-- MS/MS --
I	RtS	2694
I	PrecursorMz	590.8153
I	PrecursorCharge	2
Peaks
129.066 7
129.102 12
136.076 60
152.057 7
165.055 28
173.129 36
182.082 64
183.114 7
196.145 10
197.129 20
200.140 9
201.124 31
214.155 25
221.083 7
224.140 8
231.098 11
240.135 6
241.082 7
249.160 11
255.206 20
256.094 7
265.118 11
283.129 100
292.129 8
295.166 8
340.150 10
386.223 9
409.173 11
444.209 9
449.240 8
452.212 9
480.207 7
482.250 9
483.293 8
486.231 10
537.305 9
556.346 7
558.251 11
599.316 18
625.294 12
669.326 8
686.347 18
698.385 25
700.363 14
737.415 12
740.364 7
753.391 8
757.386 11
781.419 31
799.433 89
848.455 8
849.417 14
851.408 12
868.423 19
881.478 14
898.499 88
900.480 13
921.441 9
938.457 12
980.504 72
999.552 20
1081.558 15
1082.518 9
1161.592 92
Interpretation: VTDQNKIVTY, probability 0.99
Molecular formula: C52H85N13O18
Theoretical neutral mass: 1179.6136 Da
Mass error: +2.1 ppm
Share of listed intensity explained: 55%
Organism: Homo sapiens
Measured neutral mass: 1179.616 Da
Matched peaks: y1 = 182.082; y2 = 283.129; y6 = 737.415; y8 = 980.504; y9 = 1081.558; b2 = 201.124; b4 = 444.209; b5 = 558.251; b6 = 686.347; b7 = 799.433; b8 = 898.499; b9 = 999.552; y2-18 = 265.118; y7-17 = 848.455; b2-18 = 183.114; b6-17 = 669.326; b7-18 = 781.419; b8-17 = 881.478; a2 = 173.129; internal-DQNK = 486.231; imm Y = 136.076

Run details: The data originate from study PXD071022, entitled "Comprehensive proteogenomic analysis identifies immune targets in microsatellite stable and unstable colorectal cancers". The sample originates from Homo sapiens. Recorded for this sample: material: primary tumor tissue (colon); clinical group: colorectal signet ring cell carcinoma; extract: HLA class I peptides (W6/32 immunoprecipitation). The experiment did not involve protease digestion of the sample. Spectra from Orbitrap Ascend.